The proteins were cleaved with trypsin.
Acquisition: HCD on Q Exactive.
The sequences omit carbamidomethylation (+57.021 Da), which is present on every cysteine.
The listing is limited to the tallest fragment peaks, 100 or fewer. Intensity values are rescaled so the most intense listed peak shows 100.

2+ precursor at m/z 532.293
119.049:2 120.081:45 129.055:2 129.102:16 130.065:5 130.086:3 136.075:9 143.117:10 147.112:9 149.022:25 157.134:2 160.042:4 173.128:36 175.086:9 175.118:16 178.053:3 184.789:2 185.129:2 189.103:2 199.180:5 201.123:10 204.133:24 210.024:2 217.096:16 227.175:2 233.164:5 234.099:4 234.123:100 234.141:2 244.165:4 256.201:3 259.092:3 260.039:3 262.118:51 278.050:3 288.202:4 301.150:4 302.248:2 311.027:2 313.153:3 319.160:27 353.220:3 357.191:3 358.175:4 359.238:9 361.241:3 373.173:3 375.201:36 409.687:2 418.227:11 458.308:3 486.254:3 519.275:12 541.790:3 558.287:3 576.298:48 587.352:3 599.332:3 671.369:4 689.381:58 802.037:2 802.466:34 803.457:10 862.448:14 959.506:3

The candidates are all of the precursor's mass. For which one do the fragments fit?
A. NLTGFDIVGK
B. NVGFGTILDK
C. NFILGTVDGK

C fits best. b and y ions matched: 2 for A, 1 for B and 10 for C.

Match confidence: very strong, 99%
Peak annotations: 234.123 [a2] | 689.381 [y7] | 262.118 [b2] | 576.298 [y6] | 120.081 [imm F] | 173.128 [internal TV-CO] | 375.201 [b3] | 802.466 [y8] | 319.160 [y3] | 204.133 [y2] | 129.102 [y1-H2O] | 519.275 [y5] | 418.227 [y4] | 201.123 [internal TV] | 147.112 [y1] | 199.180 [internal IL-CO] | 671.369 [y7-H2O] | 358.175 [b3-NH3] | 301.150 [y3-H2O] | 558.287 [y6-H2O] | 130.086 [y1-NH3] | 373.173 [internal GTVD] | 357.191 [b3-H2O] | 227.175 [internal IL]